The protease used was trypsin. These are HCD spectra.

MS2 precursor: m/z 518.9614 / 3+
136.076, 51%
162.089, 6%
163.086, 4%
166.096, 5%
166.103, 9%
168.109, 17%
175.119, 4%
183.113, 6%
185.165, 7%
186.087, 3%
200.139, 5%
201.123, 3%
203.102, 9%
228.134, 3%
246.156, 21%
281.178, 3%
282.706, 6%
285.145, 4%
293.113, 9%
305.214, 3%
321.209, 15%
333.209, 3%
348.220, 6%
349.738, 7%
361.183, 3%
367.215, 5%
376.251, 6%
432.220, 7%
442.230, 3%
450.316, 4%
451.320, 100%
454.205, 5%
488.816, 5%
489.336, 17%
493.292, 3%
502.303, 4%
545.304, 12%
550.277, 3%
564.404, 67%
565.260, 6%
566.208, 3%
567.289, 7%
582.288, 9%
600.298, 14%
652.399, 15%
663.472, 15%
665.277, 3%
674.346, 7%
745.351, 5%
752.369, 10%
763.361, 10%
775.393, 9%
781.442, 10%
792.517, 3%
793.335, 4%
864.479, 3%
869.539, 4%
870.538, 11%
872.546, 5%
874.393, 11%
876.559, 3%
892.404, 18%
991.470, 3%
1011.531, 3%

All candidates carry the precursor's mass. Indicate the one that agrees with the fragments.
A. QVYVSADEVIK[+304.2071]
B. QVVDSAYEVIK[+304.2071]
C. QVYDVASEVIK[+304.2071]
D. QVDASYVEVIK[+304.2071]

It's B: QVVDSAYEVIK[+304.2071].

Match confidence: almost certain, 99%
Assigned peaks:
immonium Y: 136.076
a2: 200.139
b2: 228.134
y2^2+: 282.706
internal YE: 293.113
tag ion: 305.214
b4: 442.230
y1: 451.320
y2: 564.404
b6-H2O: 582.288
b6: 600.298
y3: 663.472
b7-H2O: 745.351
b7: 763.361
y4: 792.517
b8-H2O: 874.393
b8: 892.404
b9: 991.470